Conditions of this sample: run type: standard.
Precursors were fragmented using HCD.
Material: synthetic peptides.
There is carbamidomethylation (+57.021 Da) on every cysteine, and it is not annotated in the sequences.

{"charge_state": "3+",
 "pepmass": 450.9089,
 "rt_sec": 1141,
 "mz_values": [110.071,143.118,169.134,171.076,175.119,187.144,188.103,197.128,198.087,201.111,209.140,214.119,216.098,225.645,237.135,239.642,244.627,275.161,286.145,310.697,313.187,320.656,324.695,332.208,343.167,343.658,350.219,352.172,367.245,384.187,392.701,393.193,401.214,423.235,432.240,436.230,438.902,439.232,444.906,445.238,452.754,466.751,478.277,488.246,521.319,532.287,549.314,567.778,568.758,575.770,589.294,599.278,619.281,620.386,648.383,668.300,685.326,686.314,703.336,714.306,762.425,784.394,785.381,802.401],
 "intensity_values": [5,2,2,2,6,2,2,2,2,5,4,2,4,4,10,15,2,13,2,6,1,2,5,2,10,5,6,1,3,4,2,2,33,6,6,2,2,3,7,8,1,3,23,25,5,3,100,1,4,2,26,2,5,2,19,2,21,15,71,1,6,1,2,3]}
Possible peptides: {"HVIQAVNTSPER": 0.99}
Calculated mass: 1349.7052 Da
Order taken from the database: H1-V2, P10-E11
Peaks accounted for: b5 549.314, y6 703.336, y3 401.214, y5 589.294, y4 488.246, b4 478.277, y6-H2O 685.326, b6 648.383, b4^2+ 239.642, y6-NH3 686.314, b5^2+ 275.161, y6-H2O^2+ 343.167, b2 237.135, p-NH3^3+ 445.238, p-H2O^3+ 444.906, b8^2+ 432.240, y1 175.119, b7 762.425, b3 350.219, b8-H2O^2+ 423.235, b6^2+ 324.695, y6-NH3^2+ 343.658, a5 521.319, imm. H 110.071, y3^2+ 201.111, internal-NT 216.098, a2 209.140, y3-NH3 384.187, b9-H2O^2+ 466.751, b5-NH3 532.287, y7 802.401, a6 620.386, y7-H2O^2+ 392.701, internal-VN 214.119, internal-NT-H2O 198.087, y4^2+ 244.627, b3-H2O 332.208, internal-NT-CO 188.103, y7-NH3 785.381, y7-NH3^2+ 393.193, internal-IQA 313.187, y6^2+ 352.172, y7-H2O 784.394